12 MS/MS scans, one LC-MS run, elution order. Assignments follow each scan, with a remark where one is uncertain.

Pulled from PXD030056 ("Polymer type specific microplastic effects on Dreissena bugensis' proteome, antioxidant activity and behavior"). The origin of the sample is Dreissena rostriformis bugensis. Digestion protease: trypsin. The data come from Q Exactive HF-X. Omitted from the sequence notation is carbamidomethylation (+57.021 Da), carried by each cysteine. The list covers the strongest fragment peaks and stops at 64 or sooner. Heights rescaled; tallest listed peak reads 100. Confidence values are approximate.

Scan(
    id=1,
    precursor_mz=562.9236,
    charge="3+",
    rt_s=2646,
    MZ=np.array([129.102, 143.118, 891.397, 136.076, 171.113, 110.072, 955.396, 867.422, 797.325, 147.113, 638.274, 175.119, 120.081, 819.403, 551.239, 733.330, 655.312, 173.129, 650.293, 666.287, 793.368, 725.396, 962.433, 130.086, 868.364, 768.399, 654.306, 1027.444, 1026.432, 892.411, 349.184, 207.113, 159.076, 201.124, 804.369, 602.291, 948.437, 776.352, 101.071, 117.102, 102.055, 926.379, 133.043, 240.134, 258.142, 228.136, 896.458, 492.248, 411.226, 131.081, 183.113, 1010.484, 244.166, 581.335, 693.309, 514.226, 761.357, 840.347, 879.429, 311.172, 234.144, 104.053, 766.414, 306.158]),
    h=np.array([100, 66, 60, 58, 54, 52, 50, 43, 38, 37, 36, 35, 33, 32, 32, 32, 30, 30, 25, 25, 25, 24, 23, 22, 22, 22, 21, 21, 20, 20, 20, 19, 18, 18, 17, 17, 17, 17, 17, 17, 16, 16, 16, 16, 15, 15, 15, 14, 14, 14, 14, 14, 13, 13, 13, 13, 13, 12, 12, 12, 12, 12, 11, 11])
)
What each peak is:
Imm-E: 102.055
Imm-Y: 136.076
y(1)+: 175.119
y(3)+: 349.184
y(5)+: 551.239
y(6)+: 638.274
b(7)+: 819.403
y(8)+: 868.364
b(8)+: 948.437
Peptide: VYRLDGDETSSDSSR
Reliability: probable
PTMs: none; Precursor mass error: -0.2 ppm; From protein: DNA-directed RNA polymerases I, II, and III subunit RPABC3 (DPMN_194297, A0A9D3Y5W6); Residues the ladder does not order: V1-D7, S11-D12
Probably mixed in: VASAM[+15.9949]NTEMR, 2+, precursor 563.25. Ions: b(2)+ 171.113, b(3)+ 258.142, y(2)+ 306.158, y(5)+ 650.293, y(6)+ 797.325, y(8)+ 955.396, y(9)+ 1026.432

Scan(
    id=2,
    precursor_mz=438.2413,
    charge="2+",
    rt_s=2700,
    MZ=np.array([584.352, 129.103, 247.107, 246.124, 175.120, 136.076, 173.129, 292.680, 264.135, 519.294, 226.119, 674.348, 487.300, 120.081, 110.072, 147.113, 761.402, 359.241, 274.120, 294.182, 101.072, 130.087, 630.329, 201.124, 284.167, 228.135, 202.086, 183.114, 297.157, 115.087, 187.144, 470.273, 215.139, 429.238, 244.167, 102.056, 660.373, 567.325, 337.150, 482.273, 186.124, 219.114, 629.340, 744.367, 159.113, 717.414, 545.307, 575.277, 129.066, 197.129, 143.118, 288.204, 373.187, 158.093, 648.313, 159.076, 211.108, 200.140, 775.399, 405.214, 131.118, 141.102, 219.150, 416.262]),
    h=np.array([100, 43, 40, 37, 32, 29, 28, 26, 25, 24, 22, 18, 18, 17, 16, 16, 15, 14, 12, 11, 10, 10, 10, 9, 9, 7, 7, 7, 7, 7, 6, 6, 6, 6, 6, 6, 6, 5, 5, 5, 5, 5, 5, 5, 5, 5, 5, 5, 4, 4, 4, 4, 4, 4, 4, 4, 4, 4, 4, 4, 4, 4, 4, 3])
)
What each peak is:
a(1)+: 101.072
Imm-Y: 136.076
y(1)-NH3+: 158.093
y(1)+: 175.120
a(2)+: 264.135
b(2)-H2O+: 274.120
y(5)-NH3++: 284.167
y(2)+: 288.204
y(5)++: 292.680
int PQA: 297.157
y(3)+: 359.241
precursor-H2O++: 429.238
y(4)-NH3+: 470.273
y(4)+: 487.300
y(5)-NH3+: 567.325
y(5)+: 584.352
Peptide: QYPQALR
Reliability: probable
PTMs: none; Precursor mass error: +2.2 ppm; From protein: RPN1 N-terminal domain-containing protein (DPMN_010339, A0A9D4S0V8); Residues the ladder does not order: Q1-Y2

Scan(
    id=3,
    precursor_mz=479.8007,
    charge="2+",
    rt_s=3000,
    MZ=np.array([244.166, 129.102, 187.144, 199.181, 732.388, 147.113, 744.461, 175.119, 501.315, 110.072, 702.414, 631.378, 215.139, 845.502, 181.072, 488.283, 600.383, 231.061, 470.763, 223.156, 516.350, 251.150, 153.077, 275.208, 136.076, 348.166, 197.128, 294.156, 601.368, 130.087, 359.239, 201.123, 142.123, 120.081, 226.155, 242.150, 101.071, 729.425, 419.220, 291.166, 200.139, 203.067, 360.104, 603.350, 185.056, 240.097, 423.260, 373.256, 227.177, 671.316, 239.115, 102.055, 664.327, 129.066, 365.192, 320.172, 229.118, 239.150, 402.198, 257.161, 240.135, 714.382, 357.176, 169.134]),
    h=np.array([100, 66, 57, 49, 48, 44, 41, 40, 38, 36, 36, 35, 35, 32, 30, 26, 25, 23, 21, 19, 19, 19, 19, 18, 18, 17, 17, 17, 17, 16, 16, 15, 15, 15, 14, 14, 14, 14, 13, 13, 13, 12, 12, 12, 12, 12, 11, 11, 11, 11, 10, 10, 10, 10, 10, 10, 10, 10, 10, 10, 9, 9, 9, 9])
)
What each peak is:
Imm-Q: 101.071
y(1)-H2O+: 129.102
y(1)-NH3+: 130.087
y(1)+: 147.113
a(2)+: 187.144
b(2)-H2O+: 197.128
b(2)+: 215.139
y(2)+: 275.208
int DIQ: 357.176
y(7)++: 423.260
y(4)+: 516.350
y(5)+: 631.378
y(6)+: 744.461
y(7)+: 845.502
Peptide: LTIDIQKK
Reliability: probable
PTMs: none; Precursor mass error: +1.0 ppm; From protein: Serine hydroxymethyltransferase (DPMN_127942, A0A9D4JZN4); Residues the ladder does not order: I5-Q6

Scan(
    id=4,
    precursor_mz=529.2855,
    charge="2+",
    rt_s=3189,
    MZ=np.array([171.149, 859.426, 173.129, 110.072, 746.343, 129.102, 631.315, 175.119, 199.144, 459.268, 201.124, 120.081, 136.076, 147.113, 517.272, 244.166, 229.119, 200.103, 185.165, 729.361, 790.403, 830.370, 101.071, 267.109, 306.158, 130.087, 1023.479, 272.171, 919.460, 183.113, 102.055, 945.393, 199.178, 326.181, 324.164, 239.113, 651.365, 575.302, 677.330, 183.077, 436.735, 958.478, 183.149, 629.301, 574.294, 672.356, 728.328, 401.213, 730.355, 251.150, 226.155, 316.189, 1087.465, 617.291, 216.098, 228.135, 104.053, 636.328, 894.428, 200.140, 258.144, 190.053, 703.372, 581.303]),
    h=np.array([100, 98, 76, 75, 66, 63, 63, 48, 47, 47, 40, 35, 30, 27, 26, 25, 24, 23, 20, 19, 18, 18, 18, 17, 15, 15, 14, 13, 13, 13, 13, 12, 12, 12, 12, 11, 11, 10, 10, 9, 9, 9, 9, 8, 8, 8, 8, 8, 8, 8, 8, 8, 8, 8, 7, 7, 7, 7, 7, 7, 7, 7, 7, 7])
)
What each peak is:
Imm-Q: 101.071
a(2)+: 171.149
y(1)+: 175.119
b(2)+: 199.144
y(4)+: 459.268
y(5)+: 574.294
y(8)+: 859.426
Peptide: VVDGLDVGQR
Reliability: favoured

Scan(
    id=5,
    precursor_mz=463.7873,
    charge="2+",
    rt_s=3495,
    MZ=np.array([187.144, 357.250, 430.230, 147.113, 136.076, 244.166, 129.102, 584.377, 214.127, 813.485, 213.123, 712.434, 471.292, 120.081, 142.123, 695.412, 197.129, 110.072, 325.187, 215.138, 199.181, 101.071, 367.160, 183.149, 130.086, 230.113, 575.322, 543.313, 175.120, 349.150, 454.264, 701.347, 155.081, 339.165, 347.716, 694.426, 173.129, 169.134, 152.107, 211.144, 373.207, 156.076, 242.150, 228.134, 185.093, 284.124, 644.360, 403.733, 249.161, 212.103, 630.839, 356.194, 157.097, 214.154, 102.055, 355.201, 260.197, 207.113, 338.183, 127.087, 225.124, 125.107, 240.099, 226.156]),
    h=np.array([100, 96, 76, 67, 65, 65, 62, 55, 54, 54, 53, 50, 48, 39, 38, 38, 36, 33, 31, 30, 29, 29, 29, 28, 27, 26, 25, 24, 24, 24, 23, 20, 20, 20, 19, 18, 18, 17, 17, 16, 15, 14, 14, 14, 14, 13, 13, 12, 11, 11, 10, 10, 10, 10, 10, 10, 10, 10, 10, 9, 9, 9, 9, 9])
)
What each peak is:
a(1)+: 101.071
y(1)-H2O+: 129.102
y(1)-NH3+: 130.086
y(1)+: 147.113
a(2)+: 214.154
b(2)-NH3+: 225.124
y(2)-H2O+: 226.156
b(2)+: 242.150
y(2)+: 244.166
b(3)-H2O+: 325.187
y(3)+: 357.250
y(4)-NH3+: 454.264
y(4)+: 471.292
y(5)+: 584.377
Peptide: QLTLNIPK
Reliability: probable
PTMs: none; Precursor mass error: +0.4 ppm; Residues the ladder does not order: Q1-L2

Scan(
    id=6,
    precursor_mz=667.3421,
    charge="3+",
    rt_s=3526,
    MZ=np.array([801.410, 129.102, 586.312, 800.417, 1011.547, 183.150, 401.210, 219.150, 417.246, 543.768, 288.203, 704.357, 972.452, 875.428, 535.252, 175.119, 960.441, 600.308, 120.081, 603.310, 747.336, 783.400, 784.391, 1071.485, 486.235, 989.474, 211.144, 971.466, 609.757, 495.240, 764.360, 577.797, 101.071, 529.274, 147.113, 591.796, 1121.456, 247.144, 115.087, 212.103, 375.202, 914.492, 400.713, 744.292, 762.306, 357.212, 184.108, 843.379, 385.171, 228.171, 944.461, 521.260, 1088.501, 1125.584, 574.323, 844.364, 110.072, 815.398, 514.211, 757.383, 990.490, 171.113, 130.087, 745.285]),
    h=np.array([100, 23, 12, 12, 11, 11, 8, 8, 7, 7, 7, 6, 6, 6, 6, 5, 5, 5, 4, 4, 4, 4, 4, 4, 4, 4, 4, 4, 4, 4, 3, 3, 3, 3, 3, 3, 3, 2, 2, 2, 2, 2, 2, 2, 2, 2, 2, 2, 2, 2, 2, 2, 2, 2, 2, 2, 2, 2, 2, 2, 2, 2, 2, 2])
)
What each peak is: no assignments
Peptide: no peptide assigned

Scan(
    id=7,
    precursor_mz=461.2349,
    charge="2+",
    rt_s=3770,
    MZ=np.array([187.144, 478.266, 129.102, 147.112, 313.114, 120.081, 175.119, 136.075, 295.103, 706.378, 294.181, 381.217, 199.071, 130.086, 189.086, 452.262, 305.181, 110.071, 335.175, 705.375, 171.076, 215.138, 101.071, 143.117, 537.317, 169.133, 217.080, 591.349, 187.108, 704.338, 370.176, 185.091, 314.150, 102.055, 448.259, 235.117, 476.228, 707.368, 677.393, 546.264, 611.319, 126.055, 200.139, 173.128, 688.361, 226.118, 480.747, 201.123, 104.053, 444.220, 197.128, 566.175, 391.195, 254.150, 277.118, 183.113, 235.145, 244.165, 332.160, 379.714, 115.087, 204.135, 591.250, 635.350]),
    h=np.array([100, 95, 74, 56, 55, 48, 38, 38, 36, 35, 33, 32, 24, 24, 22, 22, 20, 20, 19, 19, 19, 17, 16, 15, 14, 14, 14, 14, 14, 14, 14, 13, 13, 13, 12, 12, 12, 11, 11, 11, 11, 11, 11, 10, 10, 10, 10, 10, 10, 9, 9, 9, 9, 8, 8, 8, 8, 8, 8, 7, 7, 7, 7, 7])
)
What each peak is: no assignments
Peptide: unknown

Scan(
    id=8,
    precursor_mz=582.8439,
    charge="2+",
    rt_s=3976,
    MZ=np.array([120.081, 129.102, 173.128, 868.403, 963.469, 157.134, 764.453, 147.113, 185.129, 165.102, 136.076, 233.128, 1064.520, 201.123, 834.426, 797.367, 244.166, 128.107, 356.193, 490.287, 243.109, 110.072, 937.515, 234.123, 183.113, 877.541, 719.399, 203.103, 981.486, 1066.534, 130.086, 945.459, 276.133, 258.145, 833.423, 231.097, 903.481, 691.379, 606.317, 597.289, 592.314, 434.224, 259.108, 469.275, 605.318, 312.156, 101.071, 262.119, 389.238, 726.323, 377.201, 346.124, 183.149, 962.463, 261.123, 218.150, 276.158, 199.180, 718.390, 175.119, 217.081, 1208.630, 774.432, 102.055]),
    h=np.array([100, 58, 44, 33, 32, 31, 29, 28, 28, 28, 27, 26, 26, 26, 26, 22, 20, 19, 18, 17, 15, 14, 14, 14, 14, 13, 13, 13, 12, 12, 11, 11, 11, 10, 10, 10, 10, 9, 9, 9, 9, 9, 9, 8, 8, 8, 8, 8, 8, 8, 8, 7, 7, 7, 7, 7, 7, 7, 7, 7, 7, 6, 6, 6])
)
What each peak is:
Imm-F: 120.081
y(1)-H2O+: 129.102
y(1)-NH3+: 130.086
y(1)+: 147.113
y(6)+: 592.314
y(7)+: 691.379
y(9)+: 937.515
Peptide: KVFVVGVGMTK
Reliability: probable
PTMs: none; Precursor mass error: -0.3 ppm; From protein: Sterol carrier protein 2 (DPMN_105058, A0A9D4HAW7); Residues the ladder does not order: K1-V2, F3-V4, G6-T10

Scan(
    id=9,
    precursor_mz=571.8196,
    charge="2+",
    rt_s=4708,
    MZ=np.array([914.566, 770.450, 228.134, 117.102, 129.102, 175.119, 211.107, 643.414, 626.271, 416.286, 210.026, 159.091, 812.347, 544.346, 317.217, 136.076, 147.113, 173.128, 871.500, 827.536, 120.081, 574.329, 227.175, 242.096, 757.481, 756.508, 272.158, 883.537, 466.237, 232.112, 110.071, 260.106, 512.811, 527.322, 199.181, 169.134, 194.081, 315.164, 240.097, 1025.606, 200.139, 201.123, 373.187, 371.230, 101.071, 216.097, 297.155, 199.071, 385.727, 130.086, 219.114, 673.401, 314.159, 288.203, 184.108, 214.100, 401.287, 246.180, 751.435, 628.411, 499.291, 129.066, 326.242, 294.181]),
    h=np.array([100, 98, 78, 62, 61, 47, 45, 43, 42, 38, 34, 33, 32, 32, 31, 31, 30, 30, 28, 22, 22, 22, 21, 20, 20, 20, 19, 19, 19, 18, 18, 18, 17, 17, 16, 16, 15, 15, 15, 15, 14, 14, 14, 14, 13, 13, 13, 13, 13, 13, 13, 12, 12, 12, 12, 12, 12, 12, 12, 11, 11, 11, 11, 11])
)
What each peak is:
a(1)+: 101.071
y(1)+: 175.119
a(2)+: 232.112
b(2)-H2O+: 242.096
b(2)+: 260.106
y(2)+: 288.203
b(3)+: 373.187
y(7)++: 385.727
y(5)+: 574.329
y(6)+: 673.401
y(7)+: 770.450
y(8)+: 883.537
Peptide: QMLPVATNIR
Reliability: probable
PTMs: none; Precursor mass error: -2.7 ppm; From protein: Exportin-1 (DPMN_071396, A0A9D4BW74); Residues the ladder does not order: Q1-M2, A6-N8
Probably mixed in: VQSALVQVGLK, 2+, precursor 571.35. Ions: y(1)+ 147.113, b(2)+ 228.134, b(3)+ 315.164, y(3)+ 317.217, y(4)+ 416.286, b(5)+ 499.291, y(5)+ 544.346, y(6)+ 643.414, y(8)+ 827.536, y(9)+ 914.566

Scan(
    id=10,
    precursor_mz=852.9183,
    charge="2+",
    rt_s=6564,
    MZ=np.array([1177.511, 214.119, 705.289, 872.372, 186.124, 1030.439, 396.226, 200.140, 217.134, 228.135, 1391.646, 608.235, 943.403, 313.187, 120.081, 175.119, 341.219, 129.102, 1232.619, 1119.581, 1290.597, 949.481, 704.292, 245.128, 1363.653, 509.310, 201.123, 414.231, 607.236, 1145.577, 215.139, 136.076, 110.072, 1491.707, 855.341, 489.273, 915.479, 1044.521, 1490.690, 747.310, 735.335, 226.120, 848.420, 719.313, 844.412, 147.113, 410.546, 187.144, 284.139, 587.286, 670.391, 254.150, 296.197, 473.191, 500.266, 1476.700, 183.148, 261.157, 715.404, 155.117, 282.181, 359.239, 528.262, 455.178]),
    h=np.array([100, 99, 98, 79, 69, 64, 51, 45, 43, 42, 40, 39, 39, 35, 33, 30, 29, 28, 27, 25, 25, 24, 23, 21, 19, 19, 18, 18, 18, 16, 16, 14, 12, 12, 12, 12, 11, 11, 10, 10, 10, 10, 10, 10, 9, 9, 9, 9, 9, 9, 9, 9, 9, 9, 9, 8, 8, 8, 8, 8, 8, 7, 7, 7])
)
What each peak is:
y(1)-H2O+: 129.102
y(1)+: 147.113
a(2)+: 215.139
b(4)-H2O+: 455.178
b(4)+: 473.191
y(4)+: 489.273
y(5)-NH3+: 587.286
y(6)+: 735.335
precursor-NH3++: 844.412
y(7)+: 848.420
y(8)+: 949.481
y(10)+: 1119.581
Peptide: ELDDLGLTLMDEGRK
Reliability: favoured

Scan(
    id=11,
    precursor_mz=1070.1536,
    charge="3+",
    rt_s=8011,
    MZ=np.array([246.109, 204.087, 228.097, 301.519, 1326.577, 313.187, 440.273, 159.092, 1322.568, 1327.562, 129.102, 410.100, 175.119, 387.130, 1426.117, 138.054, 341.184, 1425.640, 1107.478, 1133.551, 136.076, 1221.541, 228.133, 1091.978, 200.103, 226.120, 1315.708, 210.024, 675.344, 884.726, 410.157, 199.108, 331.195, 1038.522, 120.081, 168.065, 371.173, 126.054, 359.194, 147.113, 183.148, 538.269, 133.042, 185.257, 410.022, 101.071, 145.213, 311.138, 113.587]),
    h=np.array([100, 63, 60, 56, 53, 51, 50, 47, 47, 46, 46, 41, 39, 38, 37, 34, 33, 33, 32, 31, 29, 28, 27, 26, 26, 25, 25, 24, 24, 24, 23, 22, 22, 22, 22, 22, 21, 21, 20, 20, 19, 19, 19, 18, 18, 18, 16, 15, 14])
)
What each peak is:
Imm-Q: 101.071
Imm-C(cam): 133.042
Imm-Y: 136.076
y(1)+: 175.119
int GAA: 200.103
b(3)-H2O+: 228.097
b(3)+: 246.109
a(4)+: 331.195
b(4)-H2O+: 341.184
b(4)+: 359.194
int PLC: 371.173
y(3)+: 440.273
y(4)-NH3+: 538.269
y(19)++: 1091.978
y(8)+: 1107.478
y(21)++: 1221.541
y(10)+: 1322.568
y(23)++: 1326.577
y(25)++: 1425.640
Peptide: SGTLPTPLCVGMGAACELASQEMEYDHKR
Reliability: probable
PTMs: only the fixed ones; Precursor mass error: -2.1 ppm; From protein: cysteine desulfurase (DPMN_070462, A0A9D3Z366); Residues the ladder does not order: S1-T3, P5-T6, P7-L8, C9-V10, G11-A19, S20-Q21, E22-D26, H27-K28

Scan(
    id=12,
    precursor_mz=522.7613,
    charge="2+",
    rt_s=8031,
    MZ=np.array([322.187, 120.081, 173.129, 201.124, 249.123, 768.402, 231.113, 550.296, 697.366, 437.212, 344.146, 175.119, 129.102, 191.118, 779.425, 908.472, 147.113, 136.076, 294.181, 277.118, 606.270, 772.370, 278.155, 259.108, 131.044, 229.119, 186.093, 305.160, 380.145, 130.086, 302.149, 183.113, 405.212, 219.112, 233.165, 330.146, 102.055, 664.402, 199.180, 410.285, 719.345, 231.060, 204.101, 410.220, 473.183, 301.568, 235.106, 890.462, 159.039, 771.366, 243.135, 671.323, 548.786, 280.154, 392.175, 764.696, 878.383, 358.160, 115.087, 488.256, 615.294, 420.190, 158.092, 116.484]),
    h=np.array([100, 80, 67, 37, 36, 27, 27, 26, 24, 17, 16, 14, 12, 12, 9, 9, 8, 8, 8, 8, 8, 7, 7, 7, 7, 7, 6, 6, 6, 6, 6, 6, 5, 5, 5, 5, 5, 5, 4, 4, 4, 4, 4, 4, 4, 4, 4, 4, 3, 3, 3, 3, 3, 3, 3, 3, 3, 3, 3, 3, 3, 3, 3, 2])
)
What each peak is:
a(1)+: 102.055
Imm-F: 120.081
y(1)-NH3+: 158.092
y(1)+: 175.119
int FA-CO: 191.118
int LD-CO: 201.124
int FA: 219.112
int LD: 229.119
a(2)+: 249.123
b(2)-H2O+: 259.108
b(2)+: 277.118
y(2)-NH3+: 305.160
y(2)+: 322.187
b(3)-H2O+: 330.146
y(3)-NH3+: 420.190
y(3)+: 437.212
y(4)+: 550.296
y(5)+: 697.366
y(6)+: 768.402
Peptide: EFAFLDFR
Reliability: probable
PTMs: none; Precursor mass error: +0.4 ppm; From protein: Sulfotransferase domain-containing protein (DPMN_090710, A0A9D4KYP7); Residues the ladder does not order: E1-F2